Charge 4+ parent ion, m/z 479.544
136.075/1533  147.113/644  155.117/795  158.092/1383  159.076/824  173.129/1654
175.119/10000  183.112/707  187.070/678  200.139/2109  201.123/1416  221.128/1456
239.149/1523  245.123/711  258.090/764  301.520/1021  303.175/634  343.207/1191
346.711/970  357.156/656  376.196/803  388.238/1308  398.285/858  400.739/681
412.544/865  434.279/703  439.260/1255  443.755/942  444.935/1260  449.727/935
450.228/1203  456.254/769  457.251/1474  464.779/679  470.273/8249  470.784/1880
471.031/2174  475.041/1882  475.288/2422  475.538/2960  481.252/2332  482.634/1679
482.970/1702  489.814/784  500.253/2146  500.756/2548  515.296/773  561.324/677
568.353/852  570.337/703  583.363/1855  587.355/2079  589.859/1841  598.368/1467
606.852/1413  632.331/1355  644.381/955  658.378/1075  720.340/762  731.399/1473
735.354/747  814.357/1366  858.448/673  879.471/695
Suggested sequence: VRVDIHTARPGIVIGRR
Confidence in the match: 90%
PTMs: none | Formula: C83H147N31O21 | Monoisotopic mass: 1914.1388 Da | Explained intensity: 44% | Backbone bonds with an ion: 7 of 16 | From protein: Small ribosomal subunit protein uS3 (rpsC, A0ABY6ID65) | Protein positions: 63-79
Peak annotations:
136.075/1533(unknown)  147.113/644(unknown)  155.117/795(unknown)  158.092/1383(y1-NH3)  159.076/824(unknown)  173.129/1654(unknown)
175.119/10000(y1)  183.112/707(unknown)  187.070/678(unknown)  200.139/2109(unknown)  201.123/1416(unknown)  221.128/1456(unknown)
239.149/1523(b2-NH3)  245.123/711(unknown)  258.090/764(unknown)  301.520/1021(unknown)  303.175/634(unknown)  343.207/1191(unknown)
346.711/970(unknown)  357.156/656(unknown)  376.196/803(unknown)  388.238/1308(y3)  398.285/858(unknown)  400.739/681(unknown)
412.544/865(unknown)  434.279/703(y8²⁺)  439.260/1255(b12³⁺)  443.755/942(unknown)  444.935/1260(y12³⁺)  449.727/935(unknown)
450.228/1203(unknown)  456.254/769(unknown)  457.251/1474(unknown)  464.779/679(unknown)  470.273/8249(b4)  470.784/1880(unknown)
471.031/2174(unknown)  475.041/1882(p-H2O⁴⁺)  475.288/2422(p-NH3⁴⁺)  475.538/2960(p-NH3⁴⁺+i)  481.252/2332(unknown)  482.634/1679(y13³⁺)
482.970/1702(y13³⁺+i)  489.814/784(unknown)  500.253/2146(unknown)  500.756/2548(unknown)  515.296/773(unknown)  561.324/677(unknown)
568.353/852(unknown)  570.337/703(unknown)  583.363/1855(b5)  587.355/2079(unknown)  589.859/1841(y11-NH3²⁺)  598.368/1467(y11²⁺)
606.852/1413(unknown)  632.331/1355(unknown)  644.381/955(unknown)  658.378/1075(b12²⁺)  720.340/762(unknown)  731.399/1473(unknown)
735.354/747(unknown)  814.357/1366(unknown)  858.448/673(unknown)  879.471/695(unknown)

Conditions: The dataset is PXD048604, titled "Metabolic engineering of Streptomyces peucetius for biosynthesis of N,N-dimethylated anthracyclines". Species: Streptomyces peucetius subsp. caesius. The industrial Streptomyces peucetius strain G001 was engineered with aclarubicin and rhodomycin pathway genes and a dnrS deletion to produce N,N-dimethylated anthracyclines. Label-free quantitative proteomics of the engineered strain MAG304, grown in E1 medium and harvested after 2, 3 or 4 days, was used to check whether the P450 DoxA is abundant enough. The enzyme used for digestion was trypsin. Fragmentation: HCD; instrument: Q Exactive HF.